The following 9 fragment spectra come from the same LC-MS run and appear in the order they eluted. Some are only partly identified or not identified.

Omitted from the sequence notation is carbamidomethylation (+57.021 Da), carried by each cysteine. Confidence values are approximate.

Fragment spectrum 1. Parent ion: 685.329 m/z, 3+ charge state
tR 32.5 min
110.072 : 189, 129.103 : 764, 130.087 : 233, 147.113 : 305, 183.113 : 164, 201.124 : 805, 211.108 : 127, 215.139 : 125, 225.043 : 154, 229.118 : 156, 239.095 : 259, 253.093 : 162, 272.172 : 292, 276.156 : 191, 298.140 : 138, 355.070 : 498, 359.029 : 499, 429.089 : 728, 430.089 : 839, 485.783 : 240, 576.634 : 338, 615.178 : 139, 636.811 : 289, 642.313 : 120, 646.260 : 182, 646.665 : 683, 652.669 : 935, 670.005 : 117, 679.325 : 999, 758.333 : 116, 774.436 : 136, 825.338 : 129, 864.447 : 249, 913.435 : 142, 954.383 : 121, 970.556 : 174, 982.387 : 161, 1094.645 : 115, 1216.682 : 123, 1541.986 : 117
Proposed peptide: EVSSKEEQS[+79.9663]PVKAEVAEK 80%; EVS[+79.9663]SKEEQSPVKAEVAEK 5%
From protein: Microtubule-associated protein 1B (Map1b, P14873); Location: 606-623; Neutral mass: 2052.965 Da
Peaks accounted for, taking the likeliest candidate:
y1-H2O	129.103
y1-NH3	130.087
y1	147.113
a2	201.124
b2-H2O	211.108
b2	229.118
y2	276.156
b3-H2O	298.140
y9 2+	485.783
b6-H2O	642.313
p-H3PO4 3+	652.669
p-H2O 3+	679.325
y7	774.436
y16-H3PO4 2+	864.447
y16 2+	913.435
y9	970.556

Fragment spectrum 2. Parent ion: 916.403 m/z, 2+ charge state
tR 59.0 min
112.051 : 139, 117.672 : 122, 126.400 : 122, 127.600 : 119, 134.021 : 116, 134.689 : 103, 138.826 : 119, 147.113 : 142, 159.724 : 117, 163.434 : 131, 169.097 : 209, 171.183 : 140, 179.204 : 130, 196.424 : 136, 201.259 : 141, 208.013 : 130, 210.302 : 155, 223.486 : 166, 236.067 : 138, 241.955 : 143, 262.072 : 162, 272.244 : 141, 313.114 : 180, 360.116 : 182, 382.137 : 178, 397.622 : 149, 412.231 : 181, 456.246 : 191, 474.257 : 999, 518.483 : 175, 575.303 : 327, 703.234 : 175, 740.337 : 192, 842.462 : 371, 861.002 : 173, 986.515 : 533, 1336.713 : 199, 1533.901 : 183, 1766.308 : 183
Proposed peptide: SSSSSSS[+79.9663]GVGSPAVTPTEK 20%; SSSSSS[+79.9663]SGVGSPAVTPTEK 15%; SSSSS[+79.9663]SSGVGSPAVTPTEK 15%; SSSS[+79.9663]SSSGVGSPAVTPTEK 10%
Neutral mass: 1830.791 Da
Peaks accounted for, taking the likeliest candidate:
y1	147.113
y4-H2O	456.246
y4	474.257
y5	575.303
y8	842.462
y10	986.515

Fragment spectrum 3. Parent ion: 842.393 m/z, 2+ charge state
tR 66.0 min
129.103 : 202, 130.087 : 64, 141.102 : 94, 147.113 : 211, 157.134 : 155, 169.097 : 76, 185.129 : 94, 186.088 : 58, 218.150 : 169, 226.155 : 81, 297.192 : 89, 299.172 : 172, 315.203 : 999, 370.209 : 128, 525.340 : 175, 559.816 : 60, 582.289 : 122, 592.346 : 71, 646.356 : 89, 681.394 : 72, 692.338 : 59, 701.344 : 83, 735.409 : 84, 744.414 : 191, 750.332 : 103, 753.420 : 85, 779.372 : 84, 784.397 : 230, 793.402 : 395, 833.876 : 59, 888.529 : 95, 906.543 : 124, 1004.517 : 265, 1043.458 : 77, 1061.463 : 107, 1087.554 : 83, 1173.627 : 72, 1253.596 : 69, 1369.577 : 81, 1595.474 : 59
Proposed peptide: ALNAET[+79.9663]PKSS[+79.9663]PLPAK 95%
From protein: 7SK snRNA methylphosphate capping enzyme (Mepce, Q8K3A9); Location: 183-197; Neutral mass: 1682.771 Da
Peaks accounted for:
y1-H2O	129.103
y1-NH3	130.087
PA-CO internal	141.102
y1	147.113
a2	157.134
PA internal	169.097
b2	185.129
NA internal	186.088
y2	218.150
PK internal	226.155
y3-H2O	297.192
b3	299.172
y3	315.203
b4	370.209
y5	525.340
b6-H3PO4	582.289
y7-H3PO4	681.394
y6	692.338
y13-H3PO4 2+	701.344
y13 2+	750.332
y7	779.372
p-H3PO4 2+	793.402
p-NH3 2+	833.876
y9-H3PO4	906.543
y9	1004.517
b10-H3PO4	1061.463
y10-H3PO4	1087.554
b12	1369.577

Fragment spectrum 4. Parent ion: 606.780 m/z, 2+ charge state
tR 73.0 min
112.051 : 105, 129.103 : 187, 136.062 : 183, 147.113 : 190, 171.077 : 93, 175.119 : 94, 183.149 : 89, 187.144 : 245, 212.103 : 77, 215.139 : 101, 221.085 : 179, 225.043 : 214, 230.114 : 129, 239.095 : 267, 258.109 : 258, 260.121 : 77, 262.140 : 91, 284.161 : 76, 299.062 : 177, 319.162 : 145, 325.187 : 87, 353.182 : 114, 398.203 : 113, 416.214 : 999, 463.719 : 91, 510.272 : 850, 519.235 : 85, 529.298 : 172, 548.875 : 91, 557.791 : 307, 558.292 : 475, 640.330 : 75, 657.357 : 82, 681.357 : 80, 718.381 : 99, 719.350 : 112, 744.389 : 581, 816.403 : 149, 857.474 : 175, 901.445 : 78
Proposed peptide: SS[+79.9663]TLSQLPGDK 60%; S[+79.9663]STLSQLPGDK 30%; SST[+79.9663]LSQLPGDK 10%
From protein: C-Jun-amino-terminal kinase-interacting protein 4 (Spag9, Q58A65); Location: 593-603; Neutral mass: 1211.545 Da
Peaks accounted for, taking the likeliest candidate:
y1-H2O	129.103
y1	147.113
TL-CO internal	187.144
TL internal	215.139
b3-H3PO4	258.109
y2	262.140
y3	319.162
y4-H2O	398.203
y4	416.214
y5	529.298
p-H3PO4 2+	557.791
y6-NH3	640.330
y6	657.357
y7	744.389
y8	857.474

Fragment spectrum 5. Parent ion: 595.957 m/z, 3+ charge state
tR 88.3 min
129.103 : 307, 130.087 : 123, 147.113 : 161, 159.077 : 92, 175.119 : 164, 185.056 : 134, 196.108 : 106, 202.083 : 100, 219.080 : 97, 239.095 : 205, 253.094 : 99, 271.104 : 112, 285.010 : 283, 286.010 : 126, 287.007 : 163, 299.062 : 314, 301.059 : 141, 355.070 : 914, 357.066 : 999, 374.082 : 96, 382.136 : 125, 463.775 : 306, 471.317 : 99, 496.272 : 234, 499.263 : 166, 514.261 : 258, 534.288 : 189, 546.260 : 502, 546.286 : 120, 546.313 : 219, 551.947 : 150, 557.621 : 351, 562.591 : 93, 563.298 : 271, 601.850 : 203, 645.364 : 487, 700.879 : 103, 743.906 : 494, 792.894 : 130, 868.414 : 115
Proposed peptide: SNS[+79.9663]QSYIGRPIQLDK 85%
From protein: Serine/threonine-protein kinase D1 (Prkd1, Q62101); Location: 253-267; Neutral mass: 1784.849 Da
Peaks accounted for:
y1-H2O	129.103
y1-NH3	130.087
y1	147.113
b2-NH3	185.056
b2	202.083
b3-H3PO4	271.104
y8 2+	463.775
p-H3PO4 3+	563.298
y10 2+	601.850
y11 2+	645.364
y12-NH3 2+	700.879
y13-H3PO4 2+	743.906
y13 2+	792.894

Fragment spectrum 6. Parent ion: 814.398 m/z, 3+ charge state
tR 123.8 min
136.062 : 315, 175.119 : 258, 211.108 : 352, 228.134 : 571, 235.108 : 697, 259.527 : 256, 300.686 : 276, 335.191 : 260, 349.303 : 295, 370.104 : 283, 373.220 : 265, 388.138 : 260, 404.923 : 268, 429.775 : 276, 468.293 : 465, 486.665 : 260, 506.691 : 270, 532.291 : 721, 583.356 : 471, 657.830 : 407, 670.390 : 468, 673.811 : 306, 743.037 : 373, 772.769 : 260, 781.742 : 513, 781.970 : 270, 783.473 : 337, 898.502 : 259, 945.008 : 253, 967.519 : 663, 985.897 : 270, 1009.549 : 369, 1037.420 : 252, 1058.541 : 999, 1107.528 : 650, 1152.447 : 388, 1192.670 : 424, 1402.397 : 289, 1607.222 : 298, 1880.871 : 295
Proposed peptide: VQSLEGEKLS[+79.9663]PKS[+79.9663]DISPLTPR 85%
From protein: Microtubule-associated protein 1B (Map1b, P14873); Location: 1766-1786; Neutral mass: 2440.172 Da
Peaks accounted for:
y1	175.119
b2-NH3	211.108
b2	228.134
y3	373.220
y4-H2O	468.293
y5	583.356
y6	670.390
p-H3PO4 3+	781.742
y7	783.473
y8	898.502
b9-NH3	967.519
y19-H3PO4 2+	1058.541
y19 2+	1107.528
y11-H3PO4	1192.670

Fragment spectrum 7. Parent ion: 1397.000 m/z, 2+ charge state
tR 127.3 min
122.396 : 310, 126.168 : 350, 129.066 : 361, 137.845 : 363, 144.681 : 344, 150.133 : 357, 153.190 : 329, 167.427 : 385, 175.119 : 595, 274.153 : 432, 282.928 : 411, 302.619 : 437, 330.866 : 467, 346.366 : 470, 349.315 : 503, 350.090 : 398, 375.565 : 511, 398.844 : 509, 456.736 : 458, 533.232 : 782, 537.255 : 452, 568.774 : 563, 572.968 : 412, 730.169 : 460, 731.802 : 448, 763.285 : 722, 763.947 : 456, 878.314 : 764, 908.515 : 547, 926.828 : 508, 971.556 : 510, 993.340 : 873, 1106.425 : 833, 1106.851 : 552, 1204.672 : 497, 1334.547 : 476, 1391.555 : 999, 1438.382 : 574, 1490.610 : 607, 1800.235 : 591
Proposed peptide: MES[+79.9663]EAGADDSAEEGDLLDDDDNEDR 50%; MESEAGADDS[+79.9663]AEEGDLLDDDDNEDR 40%
From protein: Heterogeneous nuclear ribonucleoproteins C1/C2 (Hnrnpc, Q9Z204); Location: 259-283; Neutral mass: 2791.985 Da
Peaks accounted for, taking the likeliest candidate:
y1	175.119
y4	533.232
y6	763.285
y7	878.314
y8	993.340
y9	1106.425
y11	1334.547
y12	1391.555

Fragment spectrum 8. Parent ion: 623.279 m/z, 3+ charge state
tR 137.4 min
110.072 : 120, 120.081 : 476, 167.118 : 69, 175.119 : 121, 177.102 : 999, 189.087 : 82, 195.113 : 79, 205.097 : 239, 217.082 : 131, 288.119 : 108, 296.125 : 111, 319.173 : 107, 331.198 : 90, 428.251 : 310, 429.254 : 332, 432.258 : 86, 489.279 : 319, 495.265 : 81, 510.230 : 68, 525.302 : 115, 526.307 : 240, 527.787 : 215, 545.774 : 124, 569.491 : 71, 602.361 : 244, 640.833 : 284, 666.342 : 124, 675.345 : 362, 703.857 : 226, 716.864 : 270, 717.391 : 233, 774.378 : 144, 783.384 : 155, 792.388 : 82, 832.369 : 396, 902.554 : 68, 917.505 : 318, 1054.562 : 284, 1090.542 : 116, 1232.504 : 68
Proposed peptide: GFDTS[+79.9663]PEHSLDLGISGR 98%
From protein: E1A-binding protein p400 (Ep400, Q8CHI8); Location: 919-935; Neutral mass: 1866.815 Da
Peaks accounted for:
immonium H	110.072
immonium F	120.081
y1	175.119
a2	177.102
DT-CO internal	189.087
b2	205.097
DT internal	217.082
y3	319.173
y4	432.258
y5	489.279
y10 2+	527.787
y6	602.361
y12 2+	640.833
y13-H3PO4 2+	675.345
y7	717.391
y15-H3PO4 2+	783.384
y15 2+	832.369
y9	917.505
y10	1054.562

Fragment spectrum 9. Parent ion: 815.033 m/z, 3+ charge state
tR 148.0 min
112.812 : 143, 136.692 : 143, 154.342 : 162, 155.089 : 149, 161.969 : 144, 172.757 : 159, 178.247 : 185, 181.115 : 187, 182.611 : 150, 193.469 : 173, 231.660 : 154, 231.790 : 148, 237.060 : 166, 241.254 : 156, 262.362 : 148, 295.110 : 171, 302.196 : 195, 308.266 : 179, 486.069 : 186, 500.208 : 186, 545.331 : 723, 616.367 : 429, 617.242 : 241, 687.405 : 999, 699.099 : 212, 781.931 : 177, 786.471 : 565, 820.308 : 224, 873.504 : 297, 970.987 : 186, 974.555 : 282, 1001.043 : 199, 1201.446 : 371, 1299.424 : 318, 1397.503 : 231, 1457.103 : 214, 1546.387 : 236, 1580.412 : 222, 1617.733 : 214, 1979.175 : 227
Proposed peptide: GDSEEVS[+79.9663]GAEEEVATSVAAPTTVK 80%; GDS[+79.9663]EEVSGAEEEVATSVAAPTTVK 10%
From protein: Sal-like protein 2 (Sall2, Q9QX96); Location: 797-820; Neutral mass: 2442.077 Da
Peaks accounted for, taking the likeliest candidate:
y5	545.331
y6	616.367
b6	617.242
y7	687.405
y8	786.471
y9	873.504
y10	974.555
b12-H3PO4	1201.446
b12	1299.424

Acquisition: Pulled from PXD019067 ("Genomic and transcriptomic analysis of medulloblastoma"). Taxon: Mus musculus. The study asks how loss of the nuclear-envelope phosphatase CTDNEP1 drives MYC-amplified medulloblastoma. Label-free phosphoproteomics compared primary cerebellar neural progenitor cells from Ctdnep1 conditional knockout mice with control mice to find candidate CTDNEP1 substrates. Primary cerebellar neural progenitor cells, trypsin digestion, phosphopeptide analysis; nano-LC (EASY-nLC 1200, PepMap C18, 260 min gradient) on Orbitrap Fusion Lumos, data-dependent HCD MS/MS, label-free; PEAKS Studio 8.5. Recorded for this sample: material: cerebellar neural progenitor cells (primary culture); extract: phosphopeptides. The peptides result from digestion with trypsin.